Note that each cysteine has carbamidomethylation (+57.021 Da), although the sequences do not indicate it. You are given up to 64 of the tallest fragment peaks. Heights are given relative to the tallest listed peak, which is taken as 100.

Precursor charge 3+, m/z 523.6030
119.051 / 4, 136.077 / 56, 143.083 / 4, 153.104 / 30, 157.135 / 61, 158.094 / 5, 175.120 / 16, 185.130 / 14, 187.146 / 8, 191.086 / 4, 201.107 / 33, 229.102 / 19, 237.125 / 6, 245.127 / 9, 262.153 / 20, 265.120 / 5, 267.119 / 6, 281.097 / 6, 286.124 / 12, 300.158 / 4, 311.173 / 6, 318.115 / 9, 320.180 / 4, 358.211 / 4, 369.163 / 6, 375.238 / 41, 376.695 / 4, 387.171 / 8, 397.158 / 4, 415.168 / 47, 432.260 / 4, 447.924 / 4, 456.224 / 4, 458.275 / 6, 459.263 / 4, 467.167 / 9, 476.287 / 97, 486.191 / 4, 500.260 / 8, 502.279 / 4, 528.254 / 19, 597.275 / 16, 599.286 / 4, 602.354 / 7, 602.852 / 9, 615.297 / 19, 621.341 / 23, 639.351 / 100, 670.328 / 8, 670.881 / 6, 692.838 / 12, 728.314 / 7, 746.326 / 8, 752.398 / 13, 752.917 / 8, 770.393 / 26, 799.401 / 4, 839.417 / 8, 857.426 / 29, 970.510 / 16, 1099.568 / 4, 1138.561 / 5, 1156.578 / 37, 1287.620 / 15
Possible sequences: {"AIPMGELSMYTLSR": "confident, 99%"}
Mods: none; Elemental formula: C68H113N17O21S2; Mass error: +8.5 ppm; Share of listed intensity explained: 78%; Bonds covered: 11 of 13; From protein: Voltage-dependent calcium channel gamma-4 subunit (CACNG4, Q9UBN1); Protein positions: 268-281; Neutral mass: 1567.787 Da; Stretches of unproven order: A1-I2, G5-E6
Peak labels:
m/z 136.077: imm. Y
m/z 157.135: a2
m/z 158.094: y1-NH3
m/z 175.120: y1
m/z 185.130: b2
m/z 201.107: PM-CO internal
m/z 229.102: PM internal
m/z 237.125: YT-CO internal
m/z 245.127: y2-NH3
m/z 262.153: y2
m/z 265.120: YT internal
m/z 286.124: PMG internal
m/z 300.158: GEL internal
m/z 311.173: y5-H2O++
m/z 318.115: MGE internal
m/z 320.180: y5++
m/z 358.211: y3-NH3
m/z 375.238: y3
m/z 376.695: y6-H2O++
m/z 415.168: PMGE internal
m/z 458.275: y4-H2O
m/z 459.263: y4-NH3
m/z 476.287: y4
m/z 528.254: PMGEL internal
m/z 599.286: b6
m/z 621.341: y5-H2O
m/z 639.351: y5
m/z 692.838: y12++
m/z 770.393: y6
m/z 799.401: b8
m/z 839.417: y7-H2O
m/z 857.426: y7
m/z 970.510: y8
m/z 1138.561: y10-H2O
m/z 1156.578: y10
m/z 1287.620: y11

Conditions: Taxon: Homo sapiens. Fragmented by HCD.